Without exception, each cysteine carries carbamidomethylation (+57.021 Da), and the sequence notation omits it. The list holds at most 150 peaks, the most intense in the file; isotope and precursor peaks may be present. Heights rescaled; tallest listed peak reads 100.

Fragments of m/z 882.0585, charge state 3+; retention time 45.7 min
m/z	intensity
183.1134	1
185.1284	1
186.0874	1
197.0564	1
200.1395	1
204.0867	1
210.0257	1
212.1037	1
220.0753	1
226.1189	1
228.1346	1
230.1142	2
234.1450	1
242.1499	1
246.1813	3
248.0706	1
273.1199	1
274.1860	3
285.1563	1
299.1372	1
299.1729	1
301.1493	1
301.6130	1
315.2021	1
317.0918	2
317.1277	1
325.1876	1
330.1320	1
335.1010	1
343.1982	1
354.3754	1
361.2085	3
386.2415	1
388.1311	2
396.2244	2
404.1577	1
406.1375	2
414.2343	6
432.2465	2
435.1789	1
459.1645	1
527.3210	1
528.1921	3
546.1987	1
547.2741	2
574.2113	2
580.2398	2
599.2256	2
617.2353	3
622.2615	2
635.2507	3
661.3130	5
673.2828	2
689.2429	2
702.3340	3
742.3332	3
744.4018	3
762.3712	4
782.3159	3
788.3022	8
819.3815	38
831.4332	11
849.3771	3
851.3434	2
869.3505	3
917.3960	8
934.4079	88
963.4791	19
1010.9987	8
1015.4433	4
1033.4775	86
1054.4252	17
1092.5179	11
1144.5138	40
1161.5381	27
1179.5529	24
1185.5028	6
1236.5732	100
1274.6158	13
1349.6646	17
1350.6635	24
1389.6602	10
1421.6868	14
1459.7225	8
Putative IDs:
- CSSAASAFSGQMANLQVDGTNDADVK (0.99)
Elemental formula: C106H170N32O43S2; Monoisotopic mass: 2643.1541 Da; Intensity explained: 57%; Bonds covered: 19 of 25; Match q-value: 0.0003; Protein match: Sugar ABC transporter, substrate-binding protein (CMN_00748, A0AAI9EIB1); Location: 183-208; Precursor neutral mass: 2643.154 Da; Stretches of unproven order: C1-S2, A5-A7, G10-Q11, A13-N14, V25-K26
Labelled peaks: 246.1813 = y2 | 361.2085 = y3 | 432.2465 = y4 | 547.2741 = y5 | 661.3130 = y6 | 762.3712 = y7 | 819.3815 = y8 | 934.4079 = y9 | 1033.4775 = y10 | 1161.5381 = y11 | 1274.6158 = y12 | 1459.7225 = y14 | 248.0706 = b2 | 335.1010 = b3 | 406.1375 = b4 | 635.2507 = b7 | 782.3159 = b8 | 869.3505 = b9 | 1054.4252 = b11 | 343.1982 = y3-18 | 414.2343 = y4-18 | 917.3960 = y9-17 | 1144.5138 = y11-17 | 317.0918 = b3-18 | 388.1311 = b4-18 | 459.1645 = b5-18 | 546.1987 = b6-18 | 617.2353 = b7-18 | 851.3434 = b9-18 | 220.0753 = a2 | 186.0874 = int. GQ | 200.1395 = int. NL-28 | 212.1037 = int. SAA-18 | 228.1346 = int. NL | 230.1142 = int. SAA | 242.1499 = int. LQ | 273.1199 = int. SGQ | 299.1729 = int. ANL | 301.1493 = int. AASA | 317.1277 = int. GQM | 404.1577 = int. SGQM

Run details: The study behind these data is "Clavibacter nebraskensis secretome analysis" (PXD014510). Organism: Clavibacter nebraskensis NCPPB 2581. Conditions of this sample: material: bacterial secretome; strain: DOAB232 (weakly aggressive); medium: tomato xylem sap (non-host). Proteins were digested with trypsin. Spectrometer: Q Exactive.